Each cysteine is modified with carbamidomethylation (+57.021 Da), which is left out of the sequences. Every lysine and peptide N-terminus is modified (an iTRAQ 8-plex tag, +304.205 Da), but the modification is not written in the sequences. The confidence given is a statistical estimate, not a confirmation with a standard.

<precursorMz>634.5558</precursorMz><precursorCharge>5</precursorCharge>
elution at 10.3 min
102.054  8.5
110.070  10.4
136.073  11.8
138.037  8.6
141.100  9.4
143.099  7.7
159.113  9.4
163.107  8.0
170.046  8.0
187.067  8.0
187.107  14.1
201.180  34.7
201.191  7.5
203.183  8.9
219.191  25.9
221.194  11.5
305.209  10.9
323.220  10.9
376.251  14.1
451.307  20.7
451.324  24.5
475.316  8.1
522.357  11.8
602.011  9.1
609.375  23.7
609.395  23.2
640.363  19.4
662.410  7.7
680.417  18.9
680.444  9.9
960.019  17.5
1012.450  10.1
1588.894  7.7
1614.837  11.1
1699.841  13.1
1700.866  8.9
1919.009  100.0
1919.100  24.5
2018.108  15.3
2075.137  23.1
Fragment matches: {"451.324": "y1 +K", "522.357": "y2 +A", "609.395": "y3 +S", "680.417": "y4 +A", "376.251": "b1 +A", "475.316": "b2 +V", "602.011": "b12^3", "1919.009": "b13 +D", "960.019": "b13^2", "640.363": "b13^3", "2018.108": "b14 +V", "2075.137": "b15 +G", "662.410": "y4-18", "159.113": "VS-28 internal", "187.107": "VS internal", "102.054": "imm(E)"}
Possible identities:
1. AVKPRPGGSETDDVGEVSVASAK: 90%
Chemical formula: C115[13C]21H230N37[15N]3O45; Monoisotopic mass: 3167.7554 Da; Bond coverage: 10 of 22; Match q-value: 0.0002; Source protein: Polyribonucleotide nucleotidyltransferase 2, mitochondrial (Ahy_B05g074516, A0A444YZ41); Residues: 777-799; Species: Arachis hypogaea; Measured neutral mass: 3167.743 Da

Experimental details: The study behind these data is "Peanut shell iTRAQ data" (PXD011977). The sample derives from Arachis hypogaea. Experimental condition: run type: fraction series; material: shell; extract: high-pH reversed-phase peptide fraction; itraq channels: mixed treatment conditions. Enzymatic digestion was performed using trypsin. The instrument used was TripleTOF 5600.